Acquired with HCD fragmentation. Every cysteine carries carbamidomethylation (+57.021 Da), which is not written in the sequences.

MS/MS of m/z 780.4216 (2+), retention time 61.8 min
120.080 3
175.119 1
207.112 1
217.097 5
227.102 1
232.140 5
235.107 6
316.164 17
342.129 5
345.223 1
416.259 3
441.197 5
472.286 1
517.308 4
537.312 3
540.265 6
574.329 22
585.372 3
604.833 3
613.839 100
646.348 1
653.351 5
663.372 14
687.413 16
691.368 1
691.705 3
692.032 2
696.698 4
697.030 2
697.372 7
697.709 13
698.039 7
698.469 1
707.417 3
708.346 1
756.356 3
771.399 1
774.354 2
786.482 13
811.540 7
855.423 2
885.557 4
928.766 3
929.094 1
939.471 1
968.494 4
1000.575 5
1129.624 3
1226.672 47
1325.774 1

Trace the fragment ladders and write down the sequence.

Taking the precursor at m/z 780.4216 with its charge of 2+, we get a neutral mass of 1558.829 Da.

y fragments, read from the C-terminus, starting with one water and one proton (19.018):
y1 175.119: +156.101 = R
y2 232.140: +57.021 = G
y3 345.223: +113.083 = L/I
y4 416.259: +71.036 = A
y5 517.308: +101.049 = T
y6 574.329: +57.021 = G
y7 687.413: +113.084 = L/I
y8 786.482: +99.069 = V
y9 885.557: +99.075 = V
y10 1000.575: +115.018 = D
y11 1129.624: +129.049 = E
y12 1226.672: +97.048 = P
Gap between the last y ion and the whole peptide (MH+): 333.16 = a gap, perhaps F + W

Reading, N- to C-terminus: <gap 333.16>PEDVVLGTALGR (unresolved stretches are given as masses). Mass does not tell L from I, so L stands for either.

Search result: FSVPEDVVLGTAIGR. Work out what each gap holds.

333.16: FSV, 333.169 by calculation
The peptide's calculated mass is 1558.836 Da.

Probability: 99%
Ion assignments: 120.080 is imm(F), 175.119 is y1+, 207.112 is a2+, 217.097 is b2-H2O+, 227.102 is internal-PE, 232.140 is y2+, 235.107 is b2+, 316.164 is b3-H2O+, 342.129 is internal-PED, 345.223 is y3+, 416.259 is y4+, 441.197 is internal-VPED, 517.308 is y5+, 540.265 is internal-PEDVV, 574.329 is y6+, 604.833 is y12-H2O++, 613.839 is y12++, 653.351 is internal-PEDVVL, 663.372 is y13++, 687.413 is y7+, 756.356 is b7-H2O+, 786.482 is y8+, 855.423 is b8-H2O+, 885.557 is y9+, 1000.575 is y10+, 1129.624 is y11+, 1226.672 is y12+